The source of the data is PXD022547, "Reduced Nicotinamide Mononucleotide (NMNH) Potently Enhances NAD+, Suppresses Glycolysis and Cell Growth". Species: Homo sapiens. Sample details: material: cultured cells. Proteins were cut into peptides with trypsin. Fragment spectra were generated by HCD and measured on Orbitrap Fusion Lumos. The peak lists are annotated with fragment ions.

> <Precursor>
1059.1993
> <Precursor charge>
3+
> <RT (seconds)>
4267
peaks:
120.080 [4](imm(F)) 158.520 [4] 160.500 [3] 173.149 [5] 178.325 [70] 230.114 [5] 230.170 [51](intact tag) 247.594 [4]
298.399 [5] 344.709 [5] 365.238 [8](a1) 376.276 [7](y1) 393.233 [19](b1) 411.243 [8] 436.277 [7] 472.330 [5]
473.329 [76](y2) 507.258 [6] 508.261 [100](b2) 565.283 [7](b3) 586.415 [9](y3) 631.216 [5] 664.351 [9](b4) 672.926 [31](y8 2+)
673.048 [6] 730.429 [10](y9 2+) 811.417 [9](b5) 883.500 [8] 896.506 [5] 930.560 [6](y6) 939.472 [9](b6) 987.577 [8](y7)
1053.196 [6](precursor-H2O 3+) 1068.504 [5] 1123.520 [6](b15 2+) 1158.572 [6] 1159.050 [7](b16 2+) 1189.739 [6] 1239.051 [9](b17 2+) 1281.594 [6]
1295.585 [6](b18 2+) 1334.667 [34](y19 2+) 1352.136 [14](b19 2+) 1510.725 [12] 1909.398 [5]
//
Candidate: (tmt)-YN(deam)GVFQEC(cam)C(cam)QAEDK(tmt)GAC(cam)LLPK(tmt) (99%)
PTMs: a TMT 6/10/11-plex tag on the N-terminus, deamidation on N2, carbamidomethylation on C8, carbamidomethylation on C9, a TMT 6/10/11-plex tag on K14, carbamidomethylation on C17 and a TMT 6/10/11-plex tag on K21 | Formula: C129[13C]12H222N31[15N]3O42S3 | Calculated monoisotopic mass: 3174.5757 Da | Explained intensity: 70% | Protein: Albumin (ALB, P02769) | Residues: 184-204 | Neutral mass: 3174.576 Da